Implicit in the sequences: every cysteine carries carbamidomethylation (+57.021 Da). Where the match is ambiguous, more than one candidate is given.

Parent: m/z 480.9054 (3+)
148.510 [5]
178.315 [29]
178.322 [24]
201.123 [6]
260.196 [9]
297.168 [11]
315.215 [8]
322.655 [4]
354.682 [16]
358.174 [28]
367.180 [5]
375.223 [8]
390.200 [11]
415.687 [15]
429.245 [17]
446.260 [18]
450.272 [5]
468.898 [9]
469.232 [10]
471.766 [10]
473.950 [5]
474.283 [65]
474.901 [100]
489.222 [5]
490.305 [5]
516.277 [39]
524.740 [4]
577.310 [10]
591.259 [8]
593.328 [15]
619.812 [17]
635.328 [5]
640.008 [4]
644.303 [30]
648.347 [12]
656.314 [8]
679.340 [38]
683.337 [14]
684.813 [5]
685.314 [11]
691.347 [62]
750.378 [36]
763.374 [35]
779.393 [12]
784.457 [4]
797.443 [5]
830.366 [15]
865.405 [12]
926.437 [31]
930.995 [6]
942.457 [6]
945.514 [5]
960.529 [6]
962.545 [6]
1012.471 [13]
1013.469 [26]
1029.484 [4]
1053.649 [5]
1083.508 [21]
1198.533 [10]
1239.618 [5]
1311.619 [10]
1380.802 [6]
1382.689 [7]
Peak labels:
260.196  y2
375.223  y3
446.260  y4
593.328  y5
297.168  y5++
354.682  y6++
779.393  y7
390.200  y7++
942.457  y8
1029.484  y9
577.310  z5
763.374  z7
926.437  z8
1013.469  z9
619.812  z11++
367.180  b7++
591.259  b11++
429.245  c4
516.277  c5
679.340  c6
750.378  c7
865.405  c8
1012.471  c9
1083.508  c10
1198.533  c11
1311.619  c12
656.314  c12++
1239.618  z11+H
644.303  b6-H2O
322.655  b6-H2O++
358.174  b7-H2O++
830.366  b8-H2O
415.687  b8-H2O++
489.222  b9-H2O++
524.740  b10-H2O++
474.901  precursor-H2O+++
Best hit: EGKPSYADFADLK
Confidence: almost certain
Chemical formula: C65H97N15O22 | Precursor error: +0.8 ppm | Explained intensity: 66% | Bond coverage: 10 of 12 | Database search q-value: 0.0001 | Observed mass: 1439.694 Da

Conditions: Experimental condition: organism: Homo sapiens; method: Orbitrap Fusion Lumos, trypsin digest, EThcD. Digested with trypsin. Fragmentation type: EThcD.